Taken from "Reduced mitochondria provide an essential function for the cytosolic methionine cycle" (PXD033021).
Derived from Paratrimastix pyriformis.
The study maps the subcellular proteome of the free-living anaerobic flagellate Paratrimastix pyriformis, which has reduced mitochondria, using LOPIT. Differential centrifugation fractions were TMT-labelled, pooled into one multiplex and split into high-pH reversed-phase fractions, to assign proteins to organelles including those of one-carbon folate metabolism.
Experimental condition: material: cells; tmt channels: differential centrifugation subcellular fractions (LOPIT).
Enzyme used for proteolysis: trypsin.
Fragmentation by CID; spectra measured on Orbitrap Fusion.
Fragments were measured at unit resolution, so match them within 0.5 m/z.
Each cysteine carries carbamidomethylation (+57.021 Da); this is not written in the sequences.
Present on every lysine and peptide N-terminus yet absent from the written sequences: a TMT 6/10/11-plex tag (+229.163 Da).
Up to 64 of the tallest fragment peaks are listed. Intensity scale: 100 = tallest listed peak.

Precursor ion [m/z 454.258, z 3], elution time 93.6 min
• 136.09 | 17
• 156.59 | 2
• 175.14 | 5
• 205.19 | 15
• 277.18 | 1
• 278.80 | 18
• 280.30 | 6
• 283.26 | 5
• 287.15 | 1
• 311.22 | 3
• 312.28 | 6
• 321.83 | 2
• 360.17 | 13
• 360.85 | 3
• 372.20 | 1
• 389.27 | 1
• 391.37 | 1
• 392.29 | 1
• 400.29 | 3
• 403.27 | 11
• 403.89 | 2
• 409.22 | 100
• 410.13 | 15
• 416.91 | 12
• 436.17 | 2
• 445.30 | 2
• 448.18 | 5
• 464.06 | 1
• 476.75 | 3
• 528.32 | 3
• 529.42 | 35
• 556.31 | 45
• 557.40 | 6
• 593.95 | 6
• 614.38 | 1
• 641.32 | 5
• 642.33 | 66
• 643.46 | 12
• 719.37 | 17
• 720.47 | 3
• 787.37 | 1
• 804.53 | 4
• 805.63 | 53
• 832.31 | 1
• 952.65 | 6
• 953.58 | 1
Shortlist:
  GIEIYFPHR (near certain, 99%)
Matched intensity: 90%; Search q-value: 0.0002
Ion assignments: immonium Y at 136.09, y1 at 175.14, y3²⁺ at 205.19, y4²⁺ at 278.80, y2 at 312.28, b4²⁺ at 321.83, y5²⁺ at 360.17, b2 at 400.29, b5²⁺ at 403.27, y3 at 409.22, y3 isotope at 410.13, y6²⁺ at 416.91, b6²⁺ at 476.75, b3 at 529.42, y4 at 556.31, y4 isotope at 557.40, b8²⁺ at 593.95, b4 at 642.33, b4 isotope at 643.46, y5 at 719.37, y5 isotope at 720.47, b5 at 805.63, b6 at 952.65, b6 isotope at 953.58